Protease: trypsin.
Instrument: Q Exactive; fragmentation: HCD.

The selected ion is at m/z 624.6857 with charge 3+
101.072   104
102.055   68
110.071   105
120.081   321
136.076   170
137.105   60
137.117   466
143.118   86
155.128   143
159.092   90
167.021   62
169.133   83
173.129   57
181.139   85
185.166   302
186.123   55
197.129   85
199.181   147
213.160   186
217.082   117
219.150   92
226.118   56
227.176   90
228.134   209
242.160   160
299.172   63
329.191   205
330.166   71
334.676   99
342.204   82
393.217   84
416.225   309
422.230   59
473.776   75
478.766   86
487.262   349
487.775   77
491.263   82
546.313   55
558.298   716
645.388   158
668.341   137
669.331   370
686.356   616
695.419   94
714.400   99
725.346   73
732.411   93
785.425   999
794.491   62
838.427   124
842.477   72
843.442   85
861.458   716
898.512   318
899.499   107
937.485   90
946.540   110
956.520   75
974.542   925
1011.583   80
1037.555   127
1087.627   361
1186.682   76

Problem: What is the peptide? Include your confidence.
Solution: K(+8.01)PAGPSVSELIVQAASSSK(+8.01)
Confidence in the match: almost certain

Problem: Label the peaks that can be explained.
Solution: 101.072 [imm Q] | 102.055 [imm E] | 137.117 [y1-H2O] | 155.128 [y1] | 185.166 [int IV-CO] | 199.181 [int LI-CO] | 213.160 [int IV] | 217.082 [int SE] | 226.118 [int PAG] | 227.176 [int LI] | 228.134 [int VQ] | 242.160 [y2] | 299.172 [int VQA] | 329.191 [y3] | 330.166 [int SEL] | 334.676 [y7-H2O++] | 393.217 [y8++] | 416.225 [y4] | 422.230 [b9-H2O++] | 478.766 [b10-H2O++] | 487.262 [y5] | 487.775 [b10++] | 546.313 [b6] | 558.298 [y6] | 645.388 [b7] | 668.341 [y7-H2O] | 669.331 [y7-NH3] | 686.356 [y7] | 714.400 [b8-H2O] | 732.411 [b8] | 785.425 [y8] | 843.442 [b9-H2O] | 861.458 [b9] | 898.512 [y9] | 946.540 [a10] | 956.520 [b10-H2O] | 974.542 [b10] | 1011.583 [y10] | 1087.627 [b11] | 1186.682 [b12]

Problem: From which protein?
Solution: Histone H1.1 (H1-1, Q02539), residues 37 to 55.

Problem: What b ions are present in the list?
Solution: b6, b7, b8, b9, b10, b11 and b12.

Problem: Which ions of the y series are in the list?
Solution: y1, y2, y3, y4, y5, y6, y7, y8, y9 and y10.

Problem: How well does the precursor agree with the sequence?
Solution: A theoretical m/z of 624.6851 puts the error at +1.0 ppm.